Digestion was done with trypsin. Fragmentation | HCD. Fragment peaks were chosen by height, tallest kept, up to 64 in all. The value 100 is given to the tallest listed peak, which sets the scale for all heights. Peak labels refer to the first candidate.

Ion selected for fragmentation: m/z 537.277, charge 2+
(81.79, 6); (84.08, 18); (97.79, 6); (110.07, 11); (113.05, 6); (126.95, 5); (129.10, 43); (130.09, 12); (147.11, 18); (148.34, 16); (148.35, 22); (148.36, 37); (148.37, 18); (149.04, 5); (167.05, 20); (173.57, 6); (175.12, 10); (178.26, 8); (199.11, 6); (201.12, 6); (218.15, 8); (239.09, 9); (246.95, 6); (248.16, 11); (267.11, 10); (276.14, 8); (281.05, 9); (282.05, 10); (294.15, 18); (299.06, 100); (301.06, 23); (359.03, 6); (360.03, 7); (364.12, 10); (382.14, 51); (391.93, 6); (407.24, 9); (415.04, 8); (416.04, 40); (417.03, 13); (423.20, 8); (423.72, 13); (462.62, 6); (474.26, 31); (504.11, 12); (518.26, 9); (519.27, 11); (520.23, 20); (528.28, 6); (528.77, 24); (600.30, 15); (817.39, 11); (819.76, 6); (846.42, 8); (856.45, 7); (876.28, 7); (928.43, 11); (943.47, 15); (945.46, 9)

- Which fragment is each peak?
  147.11 [y1] | 248.16 [y2] | 474.26 [y4] | 817.39 [y7] | 945.46 [y8] | 600.30 [b5] | 129.10 [y1-H2O] | 130.09 [y1-NH3] | 928.43 [y8-NH3] | 528.28 [prec-H2O++] | 528.77 [prec-NH3++] | 84.08 [imm. K-NH3]

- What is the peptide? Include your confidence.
  1. KQDLDPETK | very high

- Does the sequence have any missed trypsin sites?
  Yes, 1: after K1.

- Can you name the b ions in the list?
  b5.

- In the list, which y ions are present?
  y1, y2, y4, y7 and y8.

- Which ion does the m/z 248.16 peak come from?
  m/z 248.16 is labelled y2, which refers to the last 2 residues (TK), charge 1+.